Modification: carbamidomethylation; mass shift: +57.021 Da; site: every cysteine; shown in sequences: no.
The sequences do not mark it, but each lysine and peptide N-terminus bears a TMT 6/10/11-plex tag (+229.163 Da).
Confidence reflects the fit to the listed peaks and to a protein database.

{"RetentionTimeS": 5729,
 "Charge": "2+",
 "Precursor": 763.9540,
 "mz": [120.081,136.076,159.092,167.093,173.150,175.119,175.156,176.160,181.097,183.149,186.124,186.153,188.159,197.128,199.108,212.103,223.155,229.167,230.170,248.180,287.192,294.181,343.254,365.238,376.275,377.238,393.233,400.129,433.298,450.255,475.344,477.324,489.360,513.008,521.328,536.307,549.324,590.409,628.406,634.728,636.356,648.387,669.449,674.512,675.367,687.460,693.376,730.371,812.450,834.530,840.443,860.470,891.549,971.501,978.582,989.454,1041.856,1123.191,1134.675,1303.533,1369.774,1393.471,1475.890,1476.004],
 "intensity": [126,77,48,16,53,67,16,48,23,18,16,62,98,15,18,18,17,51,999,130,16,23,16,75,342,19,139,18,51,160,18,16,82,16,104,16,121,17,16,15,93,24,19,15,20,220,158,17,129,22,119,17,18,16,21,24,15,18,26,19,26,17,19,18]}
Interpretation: YGVSGFPTLK [0.99]
Calculated mass: 1525.8910 Da
Precursor error: +1.6 ppm
Cleavages seen: 9 of 9
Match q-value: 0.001
What each peak is:
230.170 → tag ion
376.275 → y1
687.460 → y4
450.255 → b2
693.376 → b5
393.233 → b1
812.450 → a6
120.081 → immonium F
549.324 → b3
840.443 → b6
521.328 → a3
636.356 → b4
489.360 → y2
136.076 → immonium Y
365.238 → a1
1134.675 → y9
181.097 → internal PT-H2O
834.530 → y5
978.582 → y7
675.367 → b5-H2O
669.449 → y4-H2O
199.108 → internal PT
891.549 → y6
590.409 → y3

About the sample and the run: The proteins underwent trypsin digestion. Fragment spectra were generated by HCD and measured on Q Exactive.